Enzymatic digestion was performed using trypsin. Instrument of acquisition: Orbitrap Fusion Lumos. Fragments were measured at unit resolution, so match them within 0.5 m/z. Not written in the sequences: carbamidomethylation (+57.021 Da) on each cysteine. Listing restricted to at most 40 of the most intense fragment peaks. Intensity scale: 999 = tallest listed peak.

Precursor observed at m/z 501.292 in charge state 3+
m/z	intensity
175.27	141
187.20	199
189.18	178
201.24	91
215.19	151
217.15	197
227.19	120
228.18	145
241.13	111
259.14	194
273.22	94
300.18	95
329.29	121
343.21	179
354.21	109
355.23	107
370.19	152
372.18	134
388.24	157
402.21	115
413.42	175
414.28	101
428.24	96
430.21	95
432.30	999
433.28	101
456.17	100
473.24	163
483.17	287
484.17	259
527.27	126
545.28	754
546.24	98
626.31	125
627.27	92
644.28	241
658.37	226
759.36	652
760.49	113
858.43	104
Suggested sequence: SETLNVVTLLGSLR, confident
PTMs: none; Theoretical neutral mass: 1500.8512 Da; Observed mass: 1500.854 Da
Interpreted peaks:
y1	175.27
y4	432.30
y6	658.37
y7	759.36
y8	858.43
y8^2+	430.21
b2	217.15
b6	644.28
b7^2+	372.18
b3-H2O	300.18
b6-H2O	626.31
a2	189.18
y5^2+ or b5^2+	273.22
y5 or b5	545.28
y4 isotope	433.28
y7 isotope	760.49